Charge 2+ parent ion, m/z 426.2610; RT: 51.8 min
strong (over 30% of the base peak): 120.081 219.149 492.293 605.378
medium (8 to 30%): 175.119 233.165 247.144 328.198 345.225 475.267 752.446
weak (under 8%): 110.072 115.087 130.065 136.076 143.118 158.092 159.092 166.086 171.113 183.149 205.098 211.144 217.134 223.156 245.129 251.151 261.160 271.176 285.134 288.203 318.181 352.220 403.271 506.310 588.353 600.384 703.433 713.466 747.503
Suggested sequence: VFIFGLR
Probability correct: 0.99
Chemical formula: C43H66N10O8
Theoretical neutral mass: 850.5065 Da
Precursor error: +1.1 ppm
Share of listed intensity explained: 89%
Order not shown by the fragments: none
What each peak is:
  120.081 immonium F
  143.118 GL-28 internal
  158.092 y1-17
  171.113 GL internal
  175.119 y1
  205.098 FG internal
  219.149 a2
  233.165 FI-28 internal
  247.144 b2
  261.160 FI internal
  271.176 y2-17
  288.203 y2
  318.181 IFG internal
  328.198 y3-17
  345.225 y3
  475.267 y4-17
  492.293 y4
  588.353 y5-17
  605.378 y5
  752.446 y6

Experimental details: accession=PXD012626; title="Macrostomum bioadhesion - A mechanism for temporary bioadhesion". Sampled organism(s): Macrostomum lignano. The sample: strain: DV1; material: tail tissue; extract: deglycosylated. Proteins were cut into peptides with trypsin. MS instrument: Q Exactive | fragmentation: HCD.